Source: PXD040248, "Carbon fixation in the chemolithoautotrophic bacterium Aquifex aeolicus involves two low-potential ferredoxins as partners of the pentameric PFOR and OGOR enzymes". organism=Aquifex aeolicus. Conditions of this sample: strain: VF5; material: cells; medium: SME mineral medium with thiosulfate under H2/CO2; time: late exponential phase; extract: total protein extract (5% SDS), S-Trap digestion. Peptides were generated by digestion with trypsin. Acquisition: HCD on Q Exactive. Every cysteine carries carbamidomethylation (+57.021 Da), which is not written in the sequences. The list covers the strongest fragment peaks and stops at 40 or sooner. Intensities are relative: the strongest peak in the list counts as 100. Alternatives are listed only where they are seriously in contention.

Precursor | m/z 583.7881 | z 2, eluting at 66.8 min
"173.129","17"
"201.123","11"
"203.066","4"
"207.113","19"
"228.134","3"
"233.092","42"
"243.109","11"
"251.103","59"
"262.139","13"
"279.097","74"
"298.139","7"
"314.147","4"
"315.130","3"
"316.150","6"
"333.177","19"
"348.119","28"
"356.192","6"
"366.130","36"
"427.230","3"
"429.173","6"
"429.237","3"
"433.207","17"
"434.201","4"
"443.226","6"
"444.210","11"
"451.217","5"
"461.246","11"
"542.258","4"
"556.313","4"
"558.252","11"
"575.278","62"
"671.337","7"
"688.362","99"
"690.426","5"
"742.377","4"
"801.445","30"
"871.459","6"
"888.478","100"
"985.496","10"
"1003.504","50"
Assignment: YDSLLNQADK [secure, 99%]
Elemental formula: C50H79N13O19
Intensity explained: 85%
Source protein: Glutamine synthetase (glnA, O66514)
Residues: 225-234
Organism: Aquifex aeolicus
Observed mass: 1165.562 Da
Order not fixed by the main ion series: N6-Q7, D9-K10
Assignments: y2 (262.139) | y3 (333.177) | y5 (575.278) | y6 (688.362) | y7 (801.445) | y8 (888.478) | y9 (1003.504) | b2 (279.097) | b3 (366.130) | y3-NH3 (316.150) | y4-H2O (443.226) | y4-NH3 (444.210) | y5-NH3 (558.252) | y6-NH3 (671.337) | y8-NH3 (871.459) | y9-H2O (985.496) | b3-H2O (348.119) | a2 (251.103) | internal-SL-CO (173.129) | internal-SL (201.123) | internal-DS (203.066) | internal-LN (228.134) | internal-NQ (243.109) | internal-NQA (314.147) | internal-QAD (315.130) | internal-LNQ (356.192) | internal-LNQA (427.230) | internal-NQAD (429.173) | internal-DSLL (429.237)